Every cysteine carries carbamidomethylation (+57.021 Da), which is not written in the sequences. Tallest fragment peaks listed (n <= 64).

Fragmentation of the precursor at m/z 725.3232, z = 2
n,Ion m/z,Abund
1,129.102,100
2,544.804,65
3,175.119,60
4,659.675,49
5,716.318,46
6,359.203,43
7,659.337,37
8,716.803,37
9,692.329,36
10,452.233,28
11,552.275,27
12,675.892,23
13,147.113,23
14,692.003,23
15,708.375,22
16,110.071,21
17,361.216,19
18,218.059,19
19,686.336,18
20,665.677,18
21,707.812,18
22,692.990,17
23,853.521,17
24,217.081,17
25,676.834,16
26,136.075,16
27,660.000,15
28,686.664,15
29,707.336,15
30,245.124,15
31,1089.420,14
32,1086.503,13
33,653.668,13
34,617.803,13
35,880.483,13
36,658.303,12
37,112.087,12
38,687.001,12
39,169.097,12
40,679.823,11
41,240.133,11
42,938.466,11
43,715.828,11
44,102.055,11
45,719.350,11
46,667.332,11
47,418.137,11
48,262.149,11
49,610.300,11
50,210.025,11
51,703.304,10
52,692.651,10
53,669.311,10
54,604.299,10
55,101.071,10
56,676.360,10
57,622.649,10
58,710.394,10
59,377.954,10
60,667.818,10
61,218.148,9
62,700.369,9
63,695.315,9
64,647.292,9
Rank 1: GCEAEADRAEVSR
Probability correct: 99%
Alternative assignments: none
Modifications: only the fixed ones; Theoretical neutral mass: 1448.6314 Da; Mass error: +0.3 ppm; Matched intensity: 30%; Backbone bonds with an ion: 8 of 12; Species: Mus musculus; Order taken from the database: G1-C2, A6-D7, R8-E10
Assignments: y1 175.12, y2 262.15, y3 361.22, y6(2+) 359.20, y8(2+) 452.23, y10(2+) 552.28, b2 218.06, b4 418.14, b10 1089.42, y2-NH3 245.12, y6-NH3 700.37, y10-NH3 1086.50, parent-H2O(2+) 716.32, parent-NH3(2+) 716.80, imm(E) 102.06, imm(R-NH3) 112.09

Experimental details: This sample is of Mus musculus origin. Recorded for this sample: strain: E14TG2a embryonic stem cells; material: nuclear extract; genotype: 3xHA-E2F6 expressing; treatment: anti-HA immunoprecipitation. MS instrument: Q Exactive Plus.